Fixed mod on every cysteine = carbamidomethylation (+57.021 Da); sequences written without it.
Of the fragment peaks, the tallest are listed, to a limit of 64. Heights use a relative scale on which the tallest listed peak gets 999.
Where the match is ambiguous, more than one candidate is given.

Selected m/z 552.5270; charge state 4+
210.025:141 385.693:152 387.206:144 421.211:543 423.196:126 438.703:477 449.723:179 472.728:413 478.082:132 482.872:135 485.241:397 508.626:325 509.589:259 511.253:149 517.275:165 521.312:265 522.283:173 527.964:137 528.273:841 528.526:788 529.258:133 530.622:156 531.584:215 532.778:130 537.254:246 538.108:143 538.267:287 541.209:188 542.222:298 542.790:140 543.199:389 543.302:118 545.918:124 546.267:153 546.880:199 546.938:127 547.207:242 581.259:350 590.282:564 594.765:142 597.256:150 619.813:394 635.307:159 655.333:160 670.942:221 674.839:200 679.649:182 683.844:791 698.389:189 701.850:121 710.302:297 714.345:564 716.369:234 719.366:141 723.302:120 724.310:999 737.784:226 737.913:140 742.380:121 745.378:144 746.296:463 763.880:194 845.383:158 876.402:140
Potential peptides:
1. VREDGAAAAGAGTGAAAGAGGNGLKH | 60%
2. something unlisted | 40%
Observed mass: 2206.079 Da
Fragment ions: 619.813: y15^2, 655.333: y16^2 +A, 683.844: y17^2 +G, 719.366: y18^2 +A, 385.693: b8^2, 421.211: b9^2 +A, 449.723: b10^2 +G, 485.241: b11^2 +A, 674.839: y17-18^2

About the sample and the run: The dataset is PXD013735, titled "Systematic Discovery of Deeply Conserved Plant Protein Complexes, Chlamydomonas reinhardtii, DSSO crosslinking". This sample is of Chlamydomonas reinhardtii origin. Sample conditions: run type: fraction series; strain: UTEX 90; material: whole-cell native extract; treatment: DSSO crosslinking (0.5 mM, 1 hour); extract: size exclusion chromatography fraction of native extract; fraction: SEC fraction 16. Protease: chymotrypsin. Fragmentation by CID; spectra measured on Orbitrap Fusion Lumos.